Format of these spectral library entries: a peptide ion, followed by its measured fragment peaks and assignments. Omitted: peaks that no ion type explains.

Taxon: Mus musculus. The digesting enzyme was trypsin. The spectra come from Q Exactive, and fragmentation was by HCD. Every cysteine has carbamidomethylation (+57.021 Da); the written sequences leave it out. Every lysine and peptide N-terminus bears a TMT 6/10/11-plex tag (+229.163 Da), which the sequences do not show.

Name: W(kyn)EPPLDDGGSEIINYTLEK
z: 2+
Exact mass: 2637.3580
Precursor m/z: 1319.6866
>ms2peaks
136.076[20] <imm Y>
183.149[59] <int(PL-CO)>
195.113[26] <int(PP)>
211.144[33] <int(PL)>
228.134[20] <int(IN)>
230.170[713] <whole tag>
278.114[23] <int(NY)>
308.196[37] <int(PPL)>
326.171[98] <int(PLD)>
359.249[22] <y1-NH3>
376.276[397] <y1>
420.244[937] <b1>
423.224[141] <int(PPLD)>
441.198[57] <int(PLDD)>
487.308[10] <y2-H2O>
505.319[203] <y2>
521.292[553] <a2>
531.276[19] <b2-H2O>
538.251[82] <int(PPLDD)>
549.287[999] <b2>
618.402[168] <y3>
646.340[102] <b3>
719.450[173] <y4>
828.479[20] <a5>
856.475[27] <b5>
882.514[87] <y5>
971.504[90] <b6>
979.531[22] <y6-NH3>
996.556[141] <y6>
1045.548[38] <y17++>
1046.048[69] <y17++ 13C>
1086.529[62] <b7>
1109.645[71] <y7>
1222.723[26] <y8>
1552.847[31] <y12>
1553.849[42] <y12 13C>
END
Confidence: 90%